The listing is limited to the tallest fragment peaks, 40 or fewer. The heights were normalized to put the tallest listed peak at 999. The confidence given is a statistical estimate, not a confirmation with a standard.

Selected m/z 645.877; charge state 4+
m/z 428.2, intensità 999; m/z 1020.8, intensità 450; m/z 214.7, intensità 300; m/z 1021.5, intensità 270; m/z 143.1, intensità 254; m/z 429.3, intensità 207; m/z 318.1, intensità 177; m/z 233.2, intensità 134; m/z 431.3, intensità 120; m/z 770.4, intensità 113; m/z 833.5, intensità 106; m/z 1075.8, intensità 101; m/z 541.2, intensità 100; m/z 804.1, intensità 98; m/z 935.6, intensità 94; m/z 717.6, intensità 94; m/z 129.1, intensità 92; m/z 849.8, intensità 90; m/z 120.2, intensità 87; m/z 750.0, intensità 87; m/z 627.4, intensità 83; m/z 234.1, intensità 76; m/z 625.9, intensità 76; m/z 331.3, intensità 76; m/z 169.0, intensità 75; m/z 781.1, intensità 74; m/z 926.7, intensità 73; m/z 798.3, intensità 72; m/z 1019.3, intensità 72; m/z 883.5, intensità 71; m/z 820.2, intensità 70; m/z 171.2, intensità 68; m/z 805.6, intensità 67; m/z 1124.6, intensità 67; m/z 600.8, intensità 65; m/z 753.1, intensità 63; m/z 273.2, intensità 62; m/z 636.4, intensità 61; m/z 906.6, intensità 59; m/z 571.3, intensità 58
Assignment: GLFIIDEKGILRQITINDLPVGR (secure, 99%)
Modifications: none
Calculated monoisotopic mass: 2579.4799 Da
Bond coverage: 10 of 22
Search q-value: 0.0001
Stretches of unproven order: G1-L2, D6-L11, R12-T15, N17-D18, V21-R23
What each peak is: 331.3 y3, 428.2 y4, 214.7 y4++, 541.2 y5, 770.4 y7, 883.5 y8, 1019.3 y18++, 1075.8 y19++, 717.6 y19+++, 171.2 b2, 318.1 b3, 431.3 b4, 600.8 b11++, 849.8 b15++, 1020.8 b18++, 143.1 a2, 804.1 y21+++ or y14++, 120.2 immonium F, 429.3 y4 13C

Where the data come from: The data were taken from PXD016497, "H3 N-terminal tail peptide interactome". The sample under study is from Xenopus laevis. Experimental condition: material: egg extract; extract: biotinylated H3.3 N-terminal tail peptide pull-down, streptavidin beads. The sample was digested using trypsin. Measured on Orbitrap Fusion (HCD). The fragment scans are low resolution (about ±0.5 m/z).